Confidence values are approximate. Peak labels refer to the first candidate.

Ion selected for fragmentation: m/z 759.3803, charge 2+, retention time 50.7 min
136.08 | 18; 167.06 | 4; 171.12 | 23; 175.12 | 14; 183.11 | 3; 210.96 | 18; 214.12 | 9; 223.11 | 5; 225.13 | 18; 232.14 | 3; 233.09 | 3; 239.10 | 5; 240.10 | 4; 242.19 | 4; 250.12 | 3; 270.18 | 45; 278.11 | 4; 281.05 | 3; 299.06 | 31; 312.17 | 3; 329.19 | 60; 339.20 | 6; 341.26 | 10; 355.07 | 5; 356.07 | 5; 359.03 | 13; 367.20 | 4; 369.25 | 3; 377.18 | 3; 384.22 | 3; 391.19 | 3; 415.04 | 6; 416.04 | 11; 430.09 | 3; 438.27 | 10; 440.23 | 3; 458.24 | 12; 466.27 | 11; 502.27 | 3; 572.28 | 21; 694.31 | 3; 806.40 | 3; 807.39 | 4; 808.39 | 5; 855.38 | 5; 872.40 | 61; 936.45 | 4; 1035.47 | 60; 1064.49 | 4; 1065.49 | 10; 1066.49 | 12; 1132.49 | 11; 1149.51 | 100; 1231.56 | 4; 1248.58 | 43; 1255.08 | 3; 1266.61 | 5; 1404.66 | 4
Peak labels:
y1 175.12
y2 232.14
y3 329.19
y4 458.24
y5 572.28
y7 872.40
y8 1035.47
y9 1149.51
y10 1248.58
y12 1404.66
b3 270.18
b4 369.25
y3-NH3 312.17
y4-H2O 440.23
y7-NH3 855.38
y9-NH3 1132.49
b5-NH3 466.27
a3 242.19
a4 341.26
internal-VN 214.12
internal-NY-CO 250.12
internal-NY 278.11
internal-VNY 377.18
Y immonium 136.08
First choice: LGVVNYNWNEPGR
Reliability: high, 99%
PTMs: none
Elemental formula: C68H100N20O20
Error: +2.5 ppm
Backbone bonds with an ion: 10 of 12
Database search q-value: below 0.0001
Species: Brucella abortus
Measured neutral mass: 1516.746 Da
Residues whose order the peaks leave open: G2-V3, N7-W8

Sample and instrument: The sample originates from Brucella abortus. Conditions of this sample: strain: 104-M; material: cells. Proteins were proteolysed with trypsin. MS used: Q Exactive.